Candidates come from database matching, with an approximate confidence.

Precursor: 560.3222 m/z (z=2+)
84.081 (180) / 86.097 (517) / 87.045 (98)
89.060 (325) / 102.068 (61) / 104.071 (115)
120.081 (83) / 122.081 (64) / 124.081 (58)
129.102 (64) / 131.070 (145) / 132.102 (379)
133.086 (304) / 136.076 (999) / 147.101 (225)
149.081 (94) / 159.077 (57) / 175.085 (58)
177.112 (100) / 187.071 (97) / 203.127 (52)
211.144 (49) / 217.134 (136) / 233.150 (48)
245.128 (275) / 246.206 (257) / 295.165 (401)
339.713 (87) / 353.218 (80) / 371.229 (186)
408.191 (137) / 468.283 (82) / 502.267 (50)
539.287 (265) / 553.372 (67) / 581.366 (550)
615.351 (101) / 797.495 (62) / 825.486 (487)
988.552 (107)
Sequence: KEIPIPFYL (fairly high, 90%)
Calculated mass: 1118.6376 Da; Mass error: -6.9 ppm; Intensity explained: 68%; Bond coverage: 6 of 8; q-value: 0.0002; Protein match: Scavenger receptor class B member 1 (SCARB1, Q8WTV0); Residues: 57-65
Peak identities: 84.08 -> K-NH3 immonium, 86.10 -> L/I immonium, 120.08 -> F immonium, 132.10 -> y1, 136.08 -> Y immonium, 211.14 -> int(IP), 217.13 -> int(PF-CO), 245.13 -> int(PF), 295.17 -> y2, 339.71 -> b6^2, 353.22 -> b3-H2O, 371.23 -> b3, 408.19 -> int(PFY), 468.28 -> b4, 539.29 -> y4, 553.37 -> a5, 581.37 -> b5, 797.50 -> a7, 825.49 -> b7, 988.55 -> b8

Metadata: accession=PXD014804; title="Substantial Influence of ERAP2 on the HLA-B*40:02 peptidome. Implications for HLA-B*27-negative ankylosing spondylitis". Sample origin: Homo sapiens. Conditions of this sample: strain: HMy2.C1R transfected with HLA-B*40:02; material: B lymphoblastoid cells; extract: HLA class I-bound peptides (W6/32 immunoaffinity, acid elution). Digestion protocol: none (no protease). The instrument was Q Exactive, and the fragmentation method was HCD.